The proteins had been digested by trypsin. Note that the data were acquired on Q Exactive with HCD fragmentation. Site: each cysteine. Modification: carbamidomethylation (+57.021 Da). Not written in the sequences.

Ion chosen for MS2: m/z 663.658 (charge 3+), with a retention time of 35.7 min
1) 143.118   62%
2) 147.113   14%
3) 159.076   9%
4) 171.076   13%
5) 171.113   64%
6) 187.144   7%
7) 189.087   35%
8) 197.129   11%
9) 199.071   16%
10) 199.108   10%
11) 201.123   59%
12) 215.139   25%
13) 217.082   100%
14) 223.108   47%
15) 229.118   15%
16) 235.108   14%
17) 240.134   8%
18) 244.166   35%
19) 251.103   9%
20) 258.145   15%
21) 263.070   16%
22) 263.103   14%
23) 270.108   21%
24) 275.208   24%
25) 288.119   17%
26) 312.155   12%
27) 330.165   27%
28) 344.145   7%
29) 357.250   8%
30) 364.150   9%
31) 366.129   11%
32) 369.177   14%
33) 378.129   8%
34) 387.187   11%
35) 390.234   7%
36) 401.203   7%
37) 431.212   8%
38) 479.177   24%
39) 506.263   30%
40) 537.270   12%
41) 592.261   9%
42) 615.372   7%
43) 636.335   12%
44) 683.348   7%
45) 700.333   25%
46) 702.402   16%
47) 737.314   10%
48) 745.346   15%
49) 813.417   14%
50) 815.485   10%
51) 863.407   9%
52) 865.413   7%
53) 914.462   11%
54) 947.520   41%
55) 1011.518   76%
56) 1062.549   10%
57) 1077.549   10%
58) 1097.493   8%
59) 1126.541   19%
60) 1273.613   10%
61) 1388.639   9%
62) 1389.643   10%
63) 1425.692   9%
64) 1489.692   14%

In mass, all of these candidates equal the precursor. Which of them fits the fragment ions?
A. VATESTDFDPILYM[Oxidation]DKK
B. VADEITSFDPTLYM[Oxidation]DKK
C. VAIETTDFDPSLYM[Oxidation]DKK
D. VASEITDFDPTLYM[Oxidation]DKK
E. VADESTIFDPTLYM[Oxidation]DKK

Candidate D. b and y ions that find a matching peak: 8 for A, 13 for B, 7 for C, 18 for D and 13 for E.

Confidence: confident, 99%
Peak labels:
  143.118 a2
  147.113 y1
  171.113 b2
  240.134 b3-H2O
  258.145 b3
  270.108 internal-ASE-H2O
  275.208 y2
  288.119 internal-ASE
  312.155 internal-SEI-H2O
  330.165 internal-SEI
  364.150 internal-TDF
  369.177 b4-H2O
  378.129 internal-DFD
  387.187 b4
  390.234 y3
  401.203 internal-ASEI
  431.212 internal-SEIT
  479.177 internal-TDFD
  506.263 y8 2+
  537.270 y4
  636.335 y5-CH4SO
  700.333 y5
  737.314 internal-PTLYM[Oxidation]D
  745.346 y12 2+
  813.417 y6
  863.407 b8
  914.462 y7
  947.520 y8-CH4SO
  1011.518 y8
  1062.549 y9-CH4SO
  1126.541 y9
  1273.613 y10
  1388.639 y11
  1389.643 y11 13C
  1425.692 y12-CH4SO
  1489.692 y12